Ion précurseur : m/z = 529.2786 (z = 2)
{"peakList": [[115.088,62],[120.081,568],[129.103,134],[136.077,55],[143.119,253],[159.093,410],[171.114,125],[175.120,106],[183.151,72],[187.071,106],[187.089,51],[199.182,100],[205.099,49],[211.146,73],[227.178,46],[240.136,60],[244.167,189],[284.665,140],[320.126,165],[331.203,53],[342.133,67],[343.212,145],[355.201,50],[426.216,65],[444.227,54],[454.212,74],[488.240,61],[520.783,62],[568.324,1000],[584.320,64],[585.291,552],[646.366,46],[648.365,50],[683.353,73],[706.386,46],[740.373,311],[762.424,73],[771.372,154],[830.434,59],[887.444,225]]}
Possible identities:
#1 GLFGDPQPAR (prob. 0.99)
Molecular formula: C47H72N14O14 | Calculated mass: 1056.5352 Da | Precursor error: +7.0 ppm | Bonds covered: 6 of 9 | Protein: tRNA pseudouridine synthase B (truB, A0A4P6HK64) | Residues: 300-309 | Residues the ladder does not order: G1-L2, P6-Q7, P8-A9
Peak labels: 175.120 [y1 +R]; 343.212 [y3 +PA]; 568.324 [y5 +PQ]; 284.665 [y5^2]; 683.353 [y6 +D]; 740.373 [y7 +G]; 887.444 [y8 +F]; 444.227 [y8^2]; 171.114 [b2 +GL]; 143.119 [a2]; 205.099 [internal FG]; 320.126 [internal FGD]; 120.081 [imm. F]

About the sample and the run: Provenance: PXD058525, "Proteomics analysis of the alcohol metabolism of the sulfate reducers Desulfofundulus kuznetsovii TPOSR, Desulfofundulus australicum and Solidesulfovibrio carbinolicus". Experimental condition: material: cells; genotype: wild type; treatment: electron donor: ethanol; dose: 20 mM; medium: sulfate basal medium with cobalt and vitamin B12; time: mid-exponential phase. Digestion: trypsin. For these measurements the instrument was Orbitrap Exploris 480 and fragmentation was done by HCD.